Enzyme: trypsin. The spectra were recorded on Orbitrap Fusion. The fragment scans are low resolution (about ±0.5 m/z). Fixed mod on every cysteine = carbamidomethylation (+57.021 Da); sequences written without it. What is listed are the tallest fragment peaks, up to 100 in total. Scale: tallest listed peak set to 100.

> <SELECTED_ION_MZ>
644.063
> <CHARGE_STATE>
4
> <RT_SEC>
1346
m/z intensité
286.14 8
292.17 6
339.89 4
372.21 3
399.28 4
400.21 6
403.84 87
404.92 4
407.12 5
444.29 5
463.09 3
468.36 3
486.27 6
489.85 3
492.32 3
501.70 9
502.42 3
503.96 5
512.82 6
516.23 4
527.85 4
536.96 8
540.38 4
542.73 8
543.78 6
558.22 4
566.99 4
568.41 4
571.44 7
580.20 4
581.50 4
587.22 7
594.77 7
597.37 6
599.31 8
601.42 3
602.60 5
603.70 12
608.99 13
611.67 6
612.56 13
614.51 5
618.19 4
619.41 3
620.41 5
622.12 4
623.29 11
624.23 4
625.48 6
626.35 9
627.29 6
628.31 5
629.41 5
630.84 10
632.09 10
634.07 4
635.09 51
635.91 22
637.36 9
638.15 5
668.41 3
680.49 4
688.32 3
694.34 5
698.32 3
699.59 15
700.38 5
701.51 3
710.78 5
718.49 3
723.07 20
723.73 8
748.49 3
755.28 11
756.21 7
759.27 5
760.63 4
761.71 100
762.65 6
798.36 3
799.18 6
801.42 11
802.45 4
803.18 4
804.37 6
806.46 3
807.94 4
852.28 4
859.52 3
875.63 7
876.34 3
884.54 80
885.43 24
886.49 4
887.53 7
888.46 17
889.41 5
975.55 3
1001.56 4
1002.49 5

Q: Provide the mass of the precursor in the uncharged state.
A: The m/z less the proton mass (1.00728), all multiplied by 4, is 2572.223 Da.

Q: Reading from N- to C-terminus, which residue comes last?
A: R = arginine.

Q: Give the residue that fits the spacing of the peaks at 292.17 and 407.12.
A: Subtraction gives 114.95, which matches the residue mass of aspartate (D) (115.03).

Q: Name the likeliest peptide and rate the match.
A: YQDAGLHCLELGHTGDAGPHAVVR
Estimated confidence: confident

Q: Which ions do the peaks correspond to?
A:
292.17  b2
403.84  y8(2+)
407.12  b3
444.29  y4
608.99  y12(2+)
637.36  y13(2+)
699.59  y20(3+)
723.07  y21(3+)
761.71  y22(3+)
884.54  b16(2+)

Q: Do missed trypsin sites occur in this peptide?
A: Zero.

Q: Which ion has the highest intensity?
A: The peak at m/z 761.71 is the ion y22(3+), which here means the last 22 residues (DAGLHCLELGHTGDAGPHAVVR), charge 3+.

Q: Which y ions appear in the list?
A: y4, y8, y12, y13, y20, y21 and y22.